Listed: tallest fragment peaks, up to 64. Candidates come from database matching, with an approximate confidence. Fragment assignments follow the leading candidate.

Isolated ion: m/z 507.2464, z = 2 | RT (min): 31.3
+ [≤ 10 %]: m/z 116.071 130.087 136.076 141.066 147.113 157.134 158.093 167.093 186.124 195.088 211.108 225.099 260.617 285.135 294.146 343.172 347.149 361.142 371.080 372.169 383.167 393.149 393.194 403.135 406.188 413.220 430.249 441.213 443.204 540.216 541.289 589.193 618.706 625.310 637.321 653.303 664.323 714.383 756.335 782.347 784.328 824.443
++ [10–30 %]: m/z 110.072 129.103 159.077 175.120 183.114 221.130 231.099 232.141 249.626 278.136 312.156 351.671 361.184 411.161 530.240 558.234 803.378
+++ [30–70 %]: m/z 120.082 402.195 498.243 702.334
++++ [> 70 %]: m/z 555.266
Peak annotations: y1+ = 175.120; y2+ = 232.141; y3+ = 361.184; y4+ = 498.243; y4++ = 249.626; y5+ = 555.266; y5++ = 278.136; y6+ = 702.334; y6++ = 351.671; y7+ = 803.378; y7++ = 402.195; b2+ = 211.108; b3+ = 312.156; b6+ = 653.303; b7+ = 782.347; y1-NH3+ = 158.093; y3-H2O+ = 343.172; b3-H2O+ = 294.146; b4-H2O+ = 441.213; b7-NH3++ = 383.167; a2+ = 183.114; a6+ = 625.310; internal GH-CO = 167.093; internal GH = 195.088; internal TFGH = 443.204; H immonium = 110.072; F immonium = 120.082
Likeliest peptide: [-17.0265]-QVTFGHEGR - very high, 99%
Modifications: cyclisation to pyroglutamate on the N-terminus
Chemical formula: C44H64N14O14
Theoretical neutral mass: 1012.4726 Da
Precursor mass error: +5.5 ppm
Share of listed intensity explained: 72%
Backbone bonds with an ion: 7 of 8
Source protein: Leucine-rich repeats and immunoglobulin-like domains protein 1 (LRIG1, Q96JA1)
Protein positions: 566-574
Protein's organism: Homo sapiens
Observed mass: 1012.478 Da
Residues the ladder does not order: Q1-V2

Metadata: Material from Homo sapiens was analysed. Digestion of the proteins employed trypsin. The method of fragmentation was HCD.